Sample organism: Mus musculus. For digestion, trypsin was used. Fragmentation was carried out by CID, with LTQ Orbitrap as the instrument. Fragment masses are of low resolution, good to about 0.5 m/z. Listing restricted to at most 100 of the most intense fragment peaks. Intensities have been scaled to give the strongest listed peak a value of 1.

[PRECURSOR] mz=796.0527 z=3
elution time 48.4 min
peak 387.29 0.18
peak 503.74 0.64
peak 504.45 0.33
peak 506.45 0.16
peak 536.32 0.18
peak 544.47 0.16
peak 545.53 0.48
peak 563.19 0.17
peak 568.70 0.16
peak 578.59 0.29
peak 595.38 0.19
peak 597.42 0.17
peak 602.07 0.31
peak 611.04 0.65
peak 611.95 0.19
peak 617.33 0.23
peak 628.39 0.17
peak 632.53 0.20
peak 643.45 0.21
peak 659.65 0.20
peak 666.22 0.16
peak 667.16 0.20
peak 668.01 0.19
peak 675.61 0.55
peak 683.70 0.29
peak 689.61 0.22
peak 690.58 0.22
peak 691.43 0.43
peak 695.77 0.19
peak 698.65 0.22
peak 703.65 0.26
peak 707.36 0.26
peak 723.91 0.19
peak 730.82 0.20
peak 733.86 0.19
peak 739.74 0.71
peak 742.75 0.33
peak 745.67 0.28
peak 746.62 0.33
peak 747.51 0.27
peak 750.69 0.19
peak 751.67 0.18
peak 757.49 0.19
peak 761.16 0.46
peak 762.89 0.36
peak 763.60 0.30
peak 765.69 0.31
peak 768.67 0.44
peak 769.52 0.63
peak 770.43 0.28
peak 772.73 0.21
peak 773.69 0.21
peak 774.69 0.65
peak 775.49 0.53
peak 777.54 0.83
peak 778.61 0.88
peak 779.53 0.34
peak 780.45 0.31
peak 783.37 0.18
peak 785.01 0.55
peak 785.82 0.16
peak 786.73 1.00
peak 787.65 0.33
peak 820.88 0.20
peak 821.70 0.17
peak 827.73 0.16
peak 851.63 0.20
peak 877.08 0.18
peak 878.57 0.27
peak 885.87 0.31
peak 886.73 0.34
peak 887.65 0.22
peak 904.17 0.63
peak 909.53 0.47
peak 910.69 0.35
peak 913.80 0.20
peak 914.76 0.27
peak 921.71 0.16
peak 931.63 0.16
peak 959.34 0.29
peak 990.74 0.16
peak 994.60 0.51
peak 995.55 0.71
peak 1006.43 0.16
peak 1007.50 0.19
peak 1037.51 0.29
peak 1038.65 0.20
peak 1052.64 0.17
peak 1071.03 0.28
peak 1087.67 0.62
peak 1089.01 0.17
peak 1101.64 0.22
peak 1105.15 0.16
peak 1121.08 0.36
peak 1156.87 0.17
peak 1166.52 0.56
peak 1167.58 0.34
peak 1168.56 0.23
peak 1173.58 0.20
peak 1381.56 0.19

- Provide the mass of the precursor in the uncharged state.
  Take the m/z, subtract 1.00728, multiply what remains by 3, and you get 2385.136 Da.

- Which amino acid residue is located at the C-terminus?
  The residue is lysine (K).

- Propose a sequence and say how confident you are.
  LQRPHM(ox)VQTLEQYEFC(cam)YK
Assignment confidence: 0.99

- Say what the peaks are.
  b10^2 611.04, y4 617.33, b5 632.53, b11^2 675.61, b12^2 739.74, y5 746.62, b7 878.57, b14^2 885.87, y6 909.53, y6 M+1 910.69, b15^2 959.34, b8 1006.43, y7 1037.51, y7 M+1 1038.65, y8 1166.52, y8 M+1 1167.58

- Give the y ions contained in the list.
  y4, y5, y6, y7 and y8.